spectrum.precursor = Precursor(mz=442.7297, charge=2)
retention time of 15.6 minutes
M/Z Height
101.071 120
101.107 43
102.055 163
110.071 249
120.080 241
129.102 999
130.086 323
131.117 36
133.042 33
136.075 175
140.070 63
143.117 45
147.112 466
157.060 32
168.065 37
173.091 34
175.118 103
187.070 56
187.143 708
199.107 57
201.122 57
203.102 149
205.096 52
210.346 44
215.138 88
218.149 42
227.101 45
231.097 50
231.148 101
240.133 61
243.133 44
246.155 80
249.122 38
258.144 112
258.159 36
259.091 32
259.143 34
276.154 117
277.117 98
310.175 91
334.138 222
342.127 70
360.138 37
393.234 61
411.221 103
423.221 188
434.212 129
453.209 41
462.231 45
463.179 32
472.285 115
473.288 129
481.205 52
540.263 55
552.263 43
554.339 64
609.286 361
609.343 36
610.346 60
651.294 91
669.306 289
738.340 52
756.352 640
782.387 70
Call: KFGEFEK
Estimated probability: 0.99
Runners-up: n/a
Mods: none
Molecular formula: C42H61N9O12
Share of listed intensity explained: 52%
Cleavages seen: 6 of 6
Protein match: Collagen alpha-1(XII) chain-like (LOC116300634, A0A6P8IFA0)
Stretches of unproven order: none
Peak labels: 101.107 (a1) | 102.055 (immonium E) | 120.080 (immonium F) | 129.102 (y1-18) | 130.086 (y1-17) | 147.112 (y1) | 258.144 (y2-18) | 258.159 (b2-18) | 259.143 (b2-17) | 276.154 (y2) | 334.138 (FGE internal) | 423.221 (y3) | 434.212 (prec-17^2) | 462.231 (b4) | 463.179 (GEFE internal) | 481.205 (FGEF internal) | 552.263 (y4) | 609.286 (y5) | 738.340 (b6) | 756.352 (y6)

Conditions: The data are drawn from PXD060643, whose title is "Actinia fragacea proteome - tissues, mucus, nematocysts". The specimen is from Actinia fragacea. The digesting enzyme was trypsin. Instrument | Q Exactive HF.